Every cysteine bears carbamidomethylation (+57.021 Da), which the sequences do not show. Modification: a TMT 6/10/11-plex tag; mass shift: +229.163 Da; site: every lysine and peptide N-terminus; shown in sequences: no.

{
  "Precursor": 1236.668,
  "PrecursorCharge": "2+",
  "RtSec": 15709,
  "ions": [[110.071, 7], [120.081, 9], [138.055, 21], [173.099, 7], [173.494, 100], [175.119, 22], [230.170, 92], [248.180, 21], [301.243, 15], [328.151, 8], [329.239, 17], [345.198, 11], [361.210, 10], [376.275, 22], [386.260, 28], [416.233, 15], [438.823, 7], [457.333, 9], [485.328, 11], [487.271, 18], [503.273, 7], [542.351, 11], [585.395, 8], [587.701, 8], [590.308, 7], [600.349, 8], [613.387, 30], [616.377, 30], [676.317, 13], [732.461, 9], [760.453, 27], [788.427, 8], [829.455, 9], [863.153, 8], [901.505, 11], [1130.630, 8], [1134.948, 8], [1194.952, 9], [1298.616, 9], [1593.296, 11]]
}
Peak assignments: 175.119 (y1+) | 616.377 (y5+) | 788.427 (y7+) | 901.505 (y8+) | 329.239 (b1+) | 386.260 (b2+) | 485.328 (b3+) | 542.351 (b4+) | 613.387 (b5+) | 760.453 (b6+) | 301.243 (a1+) | 457.333 (a3+) | 585.395 (a5+) | 732.461 (a6+) | 328.151 (int(PTE)) | 120.081 (immonium F) | 230.170 (intact tag)
Best match: VGVGAFPTEQINEIGDLLQSR
Estimated confidence: 99%
Alternative assignments: none found
Elemental formula: C106[13C]4H179N28[15N]O35
Bonds covered: 10 of 20
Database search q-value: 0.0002

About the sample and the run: The sample is from Sus scrofa domesticus. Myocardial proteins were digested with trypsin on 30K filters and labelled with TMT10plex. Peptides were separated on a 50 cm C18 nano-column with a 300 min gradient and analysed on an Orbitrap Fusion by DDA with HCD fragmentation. The sample: strain: Large White; material: myocardial tissue. Digestion of the proteins employed trypsin. The instrument was Orbitrap Fusion, and the fragmentation method was HCD.